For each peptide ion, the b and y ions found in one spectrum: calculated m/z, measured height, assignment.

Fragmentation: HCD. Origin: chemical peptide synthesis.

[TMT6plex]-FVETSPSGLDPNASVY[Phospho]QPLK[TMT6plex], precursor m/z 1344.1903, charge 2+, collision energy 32
-----
<p m="376.276" h="47"/> (y(1))
<p m="377.239" h="19"/> (b(1))
<p m="476.307" h="19"/> (b(2))
<p m="489.360" h="3"/> (y(2))
<p m="586.413" h="78"/> (y(3))
<p m="605.350" h="33"/> (b(3))
<p m="706.397" h="26"/> (b(4))
<p m="714.471" h="13"/> (y(4))
<p m="793.429" h="48"/> (b(5))
<p m="890.482" h="1"/> (b(6))
<p m="947.979" h="4"/> (y(15)^2)
<p m="957.501" h="18"/> (y(5))
<p m="977.514" h="9"/> (b(7))
<p m="991.495" h="1"/> (y(16)^2)
<p m="1034.536" h="7"/> (b(8))
<p m="1056.569" h="6"/> (y(6))
<p m="1143.601" h="12"/> (y(7))
<p m="1147.620" h="15"/> (b(9))
<p m="1214.638" h="6"/> (y(8))
<p m="1262.647" h="100"/> (b(10))
<p m="1359.699" h="1"/> (b(11))
<p m="1425.734" h="63"/> (y(10))
<p m="1473.742" h="5"/> (b(12))
<p m="1540.761" h="6"/> (y(11))
<p m="1544.779" h="5"/> (b(13))
<p m="1631.811" h="3"/> (b(14))
<p m="1710.867" h="3"/> (y(13))
<p m="1730.880" h="4"/> (b(15))
<p m="1797.899" h="3"/> (y(14))
<p m="1894.951" h="6"/> (y(15))
<p m="1973.910" h="1"/> (b(16))
<p m="1981.983" h="2"/> (y(16))
-----

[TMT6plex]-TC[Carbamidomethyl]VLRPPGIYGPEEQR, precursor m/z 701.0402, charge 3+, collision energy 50
-----
<p m="175.119" h="87"/> (y(1))
<p m="303.178" h="61"/> (y(2))
<p m="331.218" h="34"/> (b(1))
<p m="430.255" h="4"/> (b(5)^2)
<p m="432.220" h="15"/> (y(3))
<p m="491.249" h="100"/> (b(2))
<p m="555.818" h="13"/> (b(8)^2)
<p m="561.263" h="3"/> (y(4))
<p m="573.283" h="2"/> (y(10)^2)
<p m="590.317" h="63"/> (b(3))
<p m="658.315" h="10"/> (y(5))
<p m="693.892" h="4"/> (b(10)^2)
<p m="703.401" h="23"/> (b(4))
<p m="715.337" h="20"/> (y(6))
<p m="859.502" h="3"/> (b(5))
<p m="878.400" h="15"/> (y(7))
<p m="991.484" h="3"/> (y(8))
<p m="1048.506" h="10"/> (y(9))
<p m="1110.629" h="2"/> (b(8))
<p m="1145.559" h="14"/> (y(10))
<p m="1242.611" h="11"/> (y(11))
-----

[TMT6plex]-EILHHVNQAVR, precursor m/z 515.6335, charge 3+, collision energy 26
-----
<p m="175.119" h="14"/> (y(1))
<p m="359.213" h="2"/> (b(1))
<p m="361.724" h="12"/> (b(4)^2)
<p m="412.230" h="100"/> (y(7)^2)
<p m="430.253" h="60"/> (b(5)^2)
<p m="472.297" h="7"/> (b(2))
<p m="473.283" h="5"/> (y(4))
<p m="479.787" h="31"/> (b(6)^2)
<p m="480.760" h="10"/> (y(8)^2)
<p m="536.809" h="5"/> (b(7)^2)
<p m="585.381" h="31"/> (b(3))
<p m="587.326" h="57"/> (y(5))
<p m="600.838" h="7"/> (b(8)^2)
<p m="636.357" h="12"/> (b(9)^2)
<p m="685.891" h="12"/> (b(10)^2)
<p m="686.394" h="71"/> (y(6))
<p m="722.440" h="71"/> (b(4))
<p m="823.453" h="17"/> (y(7))
-----

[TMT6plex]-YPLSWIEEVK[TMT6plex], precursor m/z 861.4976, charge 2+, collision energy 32
-----
<p m="376.276" h="39"/> (y(1))
<p m="393.234" h="100"/> (b(1))
<p m="475.344" h="18"/> (y(2))
<p m="490.286" h="3"/> (b(2))
<p m="603.370" h="11"/> (b(3))
<p m="604.387" h="18"/> (y(3))
<p m="665.384" h="13"/> (y(9)^2)
<p m="690.402" h="14"/> (b(4))
<p m="733.429" h="24"/> (y(4))
<p m="846.513" h="21"/> (y(5))
<p m="876.482" h="11"/> (b(5))
<p m="989.566" h="9"/> (b(6))
<p m="1032.593" h="15"/> (y(6))
<p m="1118.608" h="10"/> (b(7))
<p m="1119.625" h="22"/> (y(7))
<p m="1232.709" h="4"/> (y(8))
<p m="1247.651" h="14"/> (b(8))
<p m="1329.762" h="85"/> (y(9))
<p m="1346.719" h="12"/> (b(9))
-----

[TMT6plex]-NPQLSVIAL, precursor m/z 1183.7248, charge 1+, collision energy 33
-----
<p m="316.223" h="14"/> (y(3))
<p m="344.213" h="100"/> (b(1))
<p m="441.266" h="10"/> (b(2))
<p m="569.324" h="66"/> (b(3))
<p m="682.409" h="60"/> (b(4))
<p m="769.441" h="88"/> (b(5))
<p m="840.519" h="31"/> (y(8))
<p m="868.509" h="76"/> (b(6))
<p m="981.593" h="61"/> (b(7))
<p m="1052.630" h="28"/> (b(8))
-----

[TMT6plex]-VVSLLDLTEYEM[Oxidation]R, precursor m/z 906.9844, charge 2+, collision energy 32
-----
<p m="175.119" h="25"/> (y(1))
<p m="322.154" h="22"/> (y(2))
<p m="329.239" h="100"/> (b(1))
<p m="428.307" h="59"/> (b(2))
<p m="451.197" h="2"/> (y(3))
<p m="515.339" h="33"/> (b(3))
<p m="614.260" h="13"/> (y(4))
<p m="628.423" h="34"/> (b(4))
<p m="741.507" h="27"/> (b(5))
<p m="743.303" h="3"/> (y(5))
<p m="844.351" h="4"/> (y(6))
<p m="856.534" h="77"/> (b(6))
<p m="957.435" h="21"/> (y(7))
<p m="969.618" h="17"/> (b(7))
<p m="1070.666" h="11"/> (b(8))
<p m="1072.462" h="7"/> (y(8))
<p m="1185.546" h="6"/> (y(9))
<p m="1199.708" h="16"/> (b(9))
<p m="1298.630" h="3"/> (y(10))
<p m="1362.772" h="6"/> (b(10))
<p m="1385.662" h="9"/> (y(11))
<p m="1484.730" h="10"/> (y(12))
<p m="1491.814" h="11"/> (b(11))
<p m="1638.850" h="1"/> (b(12))
-----

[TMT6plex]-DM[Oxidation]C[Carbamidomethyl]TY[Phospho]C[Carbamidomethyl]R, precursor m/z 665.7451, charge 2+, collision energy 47
-----
<p m="175.119" h="94"/> (y(1))
<p m="335.150" h="16"/> (y(2))
<p m="345.197" h="100"/> (b(1))
<p m="492.233" h="9"/> (b(2))
<p m="578.179" h="19"/> (y(3))
<p m="652.263" h="7"/> (b(3))
<p m="679.227" h="28"/> (y(4))
<p m="839.258" h="8"/> (y(5))
-----

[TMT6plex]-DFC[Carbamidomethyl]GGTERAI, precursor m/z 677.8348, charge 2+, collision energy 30
-----
<p m="132.102" h="9"/> (y(1))
<p m="203.139" h="10"/> (y(2))
<p m="345.197" h="77"/> (b(1))
<p m="359.240" h="36"/> (y(3))
<p m="488.283" h="5"/> (y(4))
<p m="492.266" h="29"/> (b(2))
<p m="576.769" h="100"/> (b(8)^2)
<p m="612.287" h="36"/> (b(9)^2)
<p m="646.352" h="8"/> (y(6))
<p m="652.296" h="24"/> (b(3))
<p m="703.373" h="18"/> (y(7))
<p m="709.318" h="16"/> (b(4))
<p m="766.339" h="19"/> (b(5))
<p m="863.404" h="17"/> (y(8))
<p m="867.387" h="19"/> (b(6))
<p m="996.429" h="29"/> (b(7))
<p m="1010.472" h="45"/> (y(9))
-----

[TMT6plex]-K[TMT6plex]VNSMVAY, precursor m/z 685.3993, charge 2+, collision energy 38
-----
<p m="182.081" h="12"/> (y(1))
<p m="253.118" h="6"/> (y(2))
<p m="444.289" h="73"/> (b(4)^2)
<p m="509.810" h="100"/> (b(5)^2)
<p m="559.344" h="38"/> (b(6)^2)
<p m="587.428" h="6"/> (b(1))
<p m="594.862" h="13"/> (b(7)^2)
<p m="686.497" h="2"/> (b(2))
<p m="800.539" h="3"/> (b(3))
<p m="887.571" h="5"/> (b(4))
<p m="1018.612" h="6"/> (b(5))
<p m="1117.680" h="1"/> (b(6))
-----

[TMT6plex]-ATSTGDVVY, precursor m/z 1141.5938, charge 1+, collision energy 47
-----
<p m="182.081" h="2"/> (y(1))
<p m="301.207" h="100"/> (b(1))
<p m="402.255" h="47"/> (b(2))
<p m="489.287" h="21"/> (b(3))
<p m="590.335" h="8"/> (b(4))
<p m="647.356" h="8"/> (b(5))
<p m="762.383" h="35"/> (b(6))
-----

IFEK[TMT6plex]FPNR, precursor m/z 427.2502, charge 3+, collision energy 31
-----
<p m="175.119" h="17"/> (y(1))
<p m="193.611" h="1"/> (y(3)^2)
<p m="261.160" h="8"/> (b(2))
<p m="289.162" h="1"/> (y(2))
<p m="374.234" h="2"/> (b(4)^2)
<p m="386.215" h="31"/> (y(3))
<p m="390.202" h="1"/> (b(3))
<p m="445.774" h="23"/> (y(5)^2)
<p m="510.295" h="80"/> (y(6)^2)
<p m="533.283" h="16"/> (y(4))
<p m="583.830" h="100"/> (y(7)^2)
<p m="747.460" h="2"/> (b(4))
-----

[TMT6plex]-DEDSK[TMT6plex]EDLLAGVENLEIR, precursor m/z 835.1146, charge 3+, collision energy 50
-----
<p m="175.119" h="89"/> (y(1))
<p m="288.203" h="67"/> (y(2))
<p m="345.197" h="50"/> (b(1))
<p m="417.246" h="5"/> (y(3))
<p m="474.240" h="17"/> (b(2))
<p m="517.282" h="13"/> (b(5)^2)
<p m="530.330" h="4"/> (y(4))
<p m="581.803" h="8"/> (b(6)^2)
<p m="589.267" h="61"/> (b(3))
<p m="639.317" h="100"/> (b(7)^2)
<p m="644.373" h="13"/> (y(5))
<p m="676.299" h="11"/> (b(4))
<p m="695.859" h="22"/> (b(8)^2)
<p m="752.401" h="11"/> (b(9)^2)
<p m="773.415" h="2"/> (y(6))
<p m="787.919" h="7"/> (b(10)^2)
<p m="816.430" h="7"/> (b(11)^2)
<p m="929.505" h="5"/> (y(8))
<p m="1000.542" h="5"/> (y(9))
<p m="1113.626" h="3"/> (y(10))
<p m="1226.710" h="8"/> (y(11))
<p m="1277.626" h="4"/> (b(7))
-----

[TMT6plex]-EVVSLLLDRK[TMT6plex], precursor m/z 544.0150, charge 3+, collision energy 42
-----
<p m="266.692" h="95"/> (y(2)^2)
<p m="324.206" h="4"/> (y(3)^2)
<p m="359.213" h="66"/> (b(1))
<p m="376.276" h="58"/> (y(1))
<p m="380.748" h="6"/> (y(4)^2)
<p m="437.290" h="5"/> (y(5)^2)
<p m="458.281" h="57"/> (b(2))
<p m="493.832" h="4"/> (y(6)^2)
<p m="532.377" h="19"/> (y(2))
<p m="537.348" h="12"/> (y(7)^2)
<p m="557.350" h="55"/> (b(3))
<p m="586.882" h="18"/> (y(8)^2)
<p m="627.885" h="10"/> (b(9)^2)
<p m="636.416" h="34"/> (y(9)^2)
<p m="644.382" h="100"/> (b(4))
<p m="647.404" h="5"/> (y(3))
<p m="757.466" h="55"/> (b(5))
<p m="760.488" h="8"/> (y(4))
<p m="870.550" h="22"/> (b(6))
<p m="873.572" h="8"/> (y(5))
<p m="983.634" h="3"/> (b(7))
<p m="986.656" h="4"/> (y(6))
<p m="1073.688" h="16"/> (y(7))
<p m="1098.661" h="13"/> (b(8))
<p m="1172.756" h="6"/> (y(8))
<p m="1271.825" h="3"/> (y(9))
-----

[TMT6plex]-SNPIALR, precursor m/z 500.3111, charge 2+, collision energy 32
-----
<p m="175.119" h="100"/> (y(1))
<p m="288.203" h="9"/> (y(2))
<p m="317.202" h="17"/> (b(1))
<p m="342.214" h="9"/> (y(6)^2)
<p m="359.240" h="6"/> (y(3))
<p m="431.245" h="95"/> (b(2))
<p m="472.324" h="3"/> (y(4))
-----